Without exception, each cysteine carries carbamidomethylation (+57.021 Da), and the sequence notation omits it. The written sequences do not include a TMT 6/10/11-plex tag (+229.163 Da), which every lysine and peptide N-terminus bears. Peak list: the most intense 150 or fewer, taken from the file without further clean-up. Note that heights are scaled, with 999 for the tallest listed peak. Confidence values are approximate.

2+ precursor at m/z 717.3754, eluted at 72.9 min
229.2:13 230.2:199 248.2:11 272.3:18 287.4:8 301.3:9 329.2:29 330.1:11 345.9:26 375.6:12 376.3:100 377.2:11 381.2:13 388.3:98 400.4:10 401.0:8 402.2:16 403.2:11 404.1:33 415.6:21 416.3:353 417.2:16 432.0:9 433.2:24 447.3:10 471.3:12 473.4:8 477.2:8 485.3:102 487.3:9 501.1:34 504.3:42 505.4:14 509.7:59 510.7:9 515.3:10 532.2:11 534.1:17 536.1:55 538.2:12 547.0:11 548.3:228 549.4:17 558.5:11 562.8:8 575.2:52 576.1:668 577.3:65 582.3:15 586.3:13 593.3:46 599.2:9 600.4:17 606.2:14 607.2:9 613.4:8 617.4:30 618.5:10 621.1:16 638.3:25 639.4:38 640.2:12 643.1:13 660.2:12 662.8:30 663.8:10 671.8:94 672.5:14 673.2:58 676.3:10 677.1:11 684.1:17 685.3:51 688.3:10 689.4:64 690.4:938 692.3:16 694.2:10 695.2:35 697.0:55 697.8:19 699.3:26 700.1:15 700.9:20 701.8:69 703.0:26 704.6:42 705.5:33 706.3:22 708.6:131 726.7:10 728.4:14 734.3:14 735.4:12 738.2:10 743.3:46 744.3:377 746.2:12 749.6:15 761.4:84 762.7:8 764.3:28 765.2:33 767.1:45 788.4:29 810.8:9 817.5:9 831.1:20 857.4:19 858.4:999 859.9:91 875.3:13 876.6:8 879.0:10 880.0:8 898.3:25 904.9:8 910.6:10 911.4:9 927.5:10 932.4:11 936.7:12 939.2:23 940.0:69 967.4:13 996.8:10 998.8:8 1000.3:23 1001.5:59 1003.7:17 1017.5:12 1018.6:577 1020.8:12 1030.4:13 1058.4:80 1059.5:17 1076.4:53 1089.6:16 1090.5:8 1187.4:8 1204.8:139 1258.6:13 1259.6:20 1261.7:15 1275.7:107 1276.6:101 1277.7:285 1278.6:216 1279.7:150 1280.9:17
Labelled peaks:
  345.9 y4(2+)
  376.3 y1
  377.2 y1+i
  388.3 a1
  416.3 b1
  417.2 b1+i
  509.7 y7(2+)
  536.1 y2
  548.3 a2
  576.1 b2
  577.3 b2+i
  593.3 y3
  690.4 y4
  708.6 precursor-H2O(2+)
  743.3 y5-H2O
  744.3 b4
  761.4 y5
  858.4 y6
  898.3 b6
  1001.5 y7-NH3
  1018.6 y7
  1058.4 b7
  1059.5 b7+i
Rank 1: WCPAPGCK [99%]
Molecular formula: C58[13C]8H102N14[15N]2O15S2
Precursor mass error: +0.1 ppm
Intensity explained: 58%
Backbone bonds with an ion: 7 of 7
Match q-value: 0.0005
Protein match: RBR-type E3 ubiquitin transferase (PAPYR_625, A0ABQ8V0M3)
Observed mass: 1432.736 Da

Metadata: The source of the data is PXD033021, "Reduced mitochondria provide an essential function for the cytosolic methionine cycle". The sample was obtained from Paratrimastix pyriformis. The sample: material: cells; tmt channels: differential centrifugation subcellular fractions (LOPIT). Cleavage enzyme: trypsin. MS/MS on Orbitrap Fusion, fragmentation by CID. MS2 resolution: low (0.5 m/z tolerance).